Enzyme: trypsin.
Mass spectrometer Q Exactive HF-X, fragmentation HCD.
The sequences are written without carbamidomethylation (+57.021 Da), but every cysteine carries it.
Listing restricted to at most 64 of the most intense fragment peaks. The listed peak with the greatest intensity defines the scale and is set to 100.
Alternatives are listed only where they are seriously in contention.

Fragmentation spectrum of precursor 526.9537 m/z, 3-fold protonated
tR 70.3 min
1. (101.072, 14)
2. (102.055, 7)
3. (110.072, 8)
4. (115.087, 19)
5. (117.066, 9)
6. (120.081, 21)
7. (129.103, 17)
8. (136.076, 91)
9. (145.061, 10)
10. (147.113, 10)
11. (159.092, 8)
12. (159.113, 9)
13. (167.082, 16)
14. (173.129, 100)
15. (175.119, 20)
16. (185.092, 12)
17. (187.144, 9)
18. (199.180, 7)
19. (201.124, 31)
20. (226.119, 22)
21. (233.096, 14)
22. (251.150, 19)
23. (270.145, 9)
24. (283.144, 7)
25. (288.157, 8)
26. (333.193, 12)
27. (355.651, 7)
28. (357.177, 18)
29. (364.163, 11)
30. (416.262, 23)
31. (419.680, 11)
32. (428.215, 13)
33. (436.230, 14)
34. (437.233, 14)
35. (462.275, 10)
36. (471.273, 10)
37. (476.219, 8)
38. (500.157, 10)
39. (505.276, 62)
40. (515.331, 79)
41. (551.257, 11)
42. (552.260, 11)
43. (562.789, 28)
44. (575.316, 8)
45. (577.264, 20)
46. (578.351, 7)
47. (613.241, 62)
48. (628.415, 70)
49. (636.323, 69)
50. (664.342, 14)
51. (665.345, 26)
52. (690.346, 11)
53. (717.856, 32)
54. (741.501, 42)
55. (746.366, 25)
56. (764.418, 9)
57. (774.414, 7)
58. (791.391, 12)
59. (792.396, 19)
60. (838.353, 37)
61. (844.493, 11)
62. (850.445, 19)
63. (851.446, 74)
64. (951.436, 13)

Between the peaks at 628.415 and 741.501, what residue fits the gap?
The residue matching the gap of 113.086 is leucine or isoleucine (L/I), residue mass 113.084.

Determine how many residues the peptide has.
The peptide is 13 residues long.

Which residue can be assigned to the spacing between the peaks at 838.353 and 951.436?
They sit 113.083 apart, and that matches leucine or isoleucine (L/I) (residue mass 113.084).

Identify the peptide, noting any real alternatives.
IHCSDPQLIVQLR
Confidence: secure

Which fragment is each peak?
515.33: y4, 628.42: y5, 613.24: b5, 741.50: y6, 838.35: b7, 416.26: y3, 175.12: y1, 251.15: b2, 101.07: Imm-Q, 951.44: b8, 419.68: b7^2, 500.16: internal-HCSD, 110.07: Imm-H, 476.22: b8^2, 355.65: b6^2

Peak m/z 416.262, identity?
The m/z 416.262 peak is y3, meaning the last 3 residues (QLR), charge 1+.

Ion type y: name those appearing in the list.
y1, y3, y4, y5 and y6.

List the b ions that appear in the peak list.
b2, b5, b6, b7 and b8.

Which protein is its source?
Tumor necrosis factor receptor type 1-associated DEATH domain protein (Tradd, Q3U0V2), residues 64 to 76.